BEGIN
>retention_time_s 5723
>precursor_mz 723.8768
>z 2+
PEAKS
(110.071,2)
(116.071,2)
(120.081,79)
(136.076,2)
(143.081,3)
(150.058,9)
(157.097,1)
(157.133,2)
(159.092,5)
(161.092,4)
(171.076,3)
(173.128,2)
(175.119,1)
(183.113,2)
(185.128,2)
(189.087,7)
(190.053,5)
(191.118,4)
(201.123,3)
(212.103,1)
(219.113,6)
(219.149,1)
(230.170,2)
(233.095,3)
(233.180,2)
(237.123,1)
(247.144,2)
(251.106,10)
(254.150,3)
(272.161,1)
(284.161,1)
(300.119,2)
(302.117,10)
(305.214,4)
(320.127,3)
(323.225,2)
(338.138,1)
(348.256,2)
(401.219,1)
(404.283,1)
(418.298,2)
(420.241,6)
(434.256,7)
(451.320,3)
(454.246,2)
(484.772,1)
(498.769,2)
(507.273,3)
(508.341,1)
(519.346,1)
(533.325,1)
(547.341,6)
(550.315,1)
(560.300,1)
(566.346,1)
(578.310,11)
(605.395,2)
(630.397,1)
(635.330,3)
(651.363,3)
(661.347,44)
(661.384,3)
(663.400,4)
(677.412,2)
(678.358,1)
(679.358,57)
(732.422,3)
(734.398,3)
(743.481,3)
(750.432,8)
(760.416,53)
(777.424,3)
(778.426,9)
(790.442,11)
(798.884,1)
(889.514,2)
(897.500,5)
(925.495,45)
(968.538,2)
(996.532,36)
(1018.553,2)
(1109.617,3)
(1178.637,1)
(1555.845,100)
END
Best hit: (+304.21)-DSATVFALSTM [99%]
PTMs: a TMTpro tag on the N-terminus
Elemental formula: C57[13C]7H104N12[15N]2O21S
Calculated monoisotopic mass: 1445.7397 Da
Explained intensity: 67%
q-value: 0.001
Measured neutral mass: 1445.739 Da
Residues whose order the peaks leave open: none
Peak labels: y1 (150.058), y2 (251.106), y3 (338.138), b1 (420.241), b2 (507.273), b3 (578.310), b4 (679.358), b5 (778.426), b6 (925.495), b7 (996.532), b8 (1109.617), y2-18 (233.095), y3-18 (320.127), b3-18 (560.300), b4-18 (661.347), b5-18 (760.416), b9-18 (1178.637), a3 (550.315), a4 (651.363), a5 (750.432), a6 (897.500), a7 (968.538), internal AL-28 (157.133), internal ST-28 (161.092), internal ST-18 (171.076), internal TV-28 (173.128), internal TV-18 (183.113), internal AL (185.128), internal ST (189.087), internal FA-28 (191.118), internal TV (201.123), internal FA (219.113), internal VF-28 (219.149), internal VF (247.144), internal ATV-18 (254.150), internal ATV (272.161), imm. F (120.081), whole tag (305.214)

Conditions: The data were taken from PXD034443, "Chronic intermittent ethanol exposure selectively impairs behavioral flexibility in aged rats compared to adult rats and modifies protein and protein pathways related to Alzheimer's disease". Source organism: Rattus norvegicus. Conditions of this sample: material: hippocampus; time: aged (70 weeks old at start); tmt mix: ethanol gavage and water gavage rats; fraction: 2. Digestion protease: trypsin. Spectra were acquired on Q Exactive HF.